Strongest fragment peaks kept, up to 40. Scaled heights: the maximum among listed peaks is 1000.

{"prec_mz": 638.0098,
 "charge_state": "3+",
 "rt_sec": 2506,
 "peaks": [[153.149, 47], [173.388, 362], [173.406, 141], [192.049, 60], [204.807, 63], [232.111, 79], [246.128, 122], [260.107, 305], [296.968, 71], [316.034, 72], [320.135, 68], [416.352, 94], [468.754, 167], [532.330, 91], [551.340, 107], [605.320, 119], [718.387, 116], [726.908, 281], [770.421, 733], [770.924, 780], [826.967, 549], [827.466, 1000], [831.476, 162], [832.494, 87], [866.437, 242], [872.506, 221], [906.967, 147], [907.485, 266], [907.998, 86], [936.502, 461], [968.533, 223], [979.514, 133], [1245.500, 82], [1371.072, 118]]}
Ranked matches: {"VC(cam)LSGLNSLHLADLMIR": 0.99}
Mods: carbamidomethylation on C2
Formula: C82H142N24O24S2
Calculated monoisotopic mass: 1911.0070 Da
Backbone bonds with an ion: 8 of 16
Source protein: Probable acetyl-CoA acetyltransferase (FEAC_16510, A0A0D8FTW0)
Position in protein: 87-103
Taxon: Ferrimicrobium acidiphilum
Stretches of unproven order: G5-L9, A12-D13, L14-R17
Explained peaks:
  532.330 y4
  718.387 y6
  831.476 y7
  968.533 y8
  726.908 y13^2
  770.421 y14^2
  826.967 y15^2
  906.967 y16^2
  260.107 b2
  232.111 a2
  770.924 y14^2 13C
  827.466 y15^2 13C

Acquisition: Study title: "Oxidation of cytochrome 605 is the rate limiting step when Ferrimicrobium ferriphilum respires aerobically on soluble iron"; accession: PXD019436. The sample was taken from Ferrimicrobium acidiphilum DSM 19497. Sample conditions: run type: fraction series; strain: DSM 19497; material: cells; fraction: basic reverse phase fraction 05. Proteins were proteolysed with trypsin. Note that the data were acquired on Orbitrap Fusion with HCD fragmentation.